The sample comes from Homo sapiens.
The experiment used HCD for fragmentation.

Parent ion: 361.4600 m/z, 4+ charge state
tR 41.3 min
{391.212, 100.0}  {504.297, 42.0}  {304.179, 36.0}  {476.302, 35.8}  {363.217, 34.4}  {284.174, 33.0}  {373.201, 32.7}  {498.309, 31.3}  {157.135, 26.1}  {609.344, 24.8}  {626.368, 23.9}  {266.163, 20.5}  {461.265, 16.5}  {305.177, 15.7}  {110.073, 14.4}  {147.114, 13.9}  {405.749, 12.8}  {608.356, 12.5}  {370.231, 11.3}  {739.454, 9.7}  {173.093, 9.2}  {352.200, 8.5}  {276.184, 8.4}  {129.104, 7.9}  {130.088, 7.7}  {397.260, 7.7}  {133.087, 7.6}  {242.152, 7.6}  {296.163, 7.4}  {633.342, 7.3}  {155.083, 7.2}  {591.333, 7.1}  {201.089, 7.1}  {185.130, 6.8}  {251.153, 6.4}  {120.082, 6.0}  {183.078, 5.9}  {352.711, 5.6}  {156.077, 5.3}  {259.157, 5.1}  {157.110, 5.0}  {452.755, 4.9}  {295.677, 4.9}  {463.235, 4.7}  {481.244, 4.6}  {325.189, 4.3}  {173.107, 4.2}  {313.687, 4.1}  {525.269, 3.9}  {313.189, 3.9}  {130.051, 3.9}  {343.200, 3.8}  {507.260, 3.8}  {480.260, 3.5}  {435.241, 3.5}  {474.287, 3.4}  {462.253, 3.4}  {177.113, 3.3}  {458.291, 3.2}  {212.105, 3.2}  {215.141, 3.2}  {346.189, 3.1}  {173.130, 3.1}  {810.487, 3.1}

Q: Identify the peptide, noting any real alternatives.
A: RFSLEALQTIHK - 0.99

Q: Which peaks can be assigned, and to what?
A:
y1 147.114
y2 284.174
y3 397.260
y4 498.309
y5 626.368
y5++ 313.687
y6 739.454
y6++ 370.231
y7 810.487
y7++ 405.749
b2 304.179
b3 391.212
b4 504.297
b5 633.342
y1-H2O 129.104
y1-NH3 130.088
y2-H2O 266.163
y5-H2O 608.356
y5-NH3 609.344
y5-NH3++ 305.177
y8-H2O++ 461.265
b3-H2O 373.201
a2 276.184
a3 363.217
a4 476.302
internal-AL-CO 157.135
internal-EA-CO 173.093
internal-EA-H2O 183.078
internal-AL 185.130
internal-EA 201.089
internal-TI 215.141
internal-LQ 242.152
internal-IH 251.153
internal-ALQ 313.189
internal-LQT-H2O 325.189
internal-LQT 343.200
internal-TIH 352.200
internal-QTIH 480.260
imm. H 110.073
imm. F 120.082

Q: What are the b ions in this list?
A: b2, b3, b4 and b5.

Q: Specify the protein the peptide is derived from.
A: Stromal interaction molecule 2 (STIM2, Q9P246), residues 66 to 77.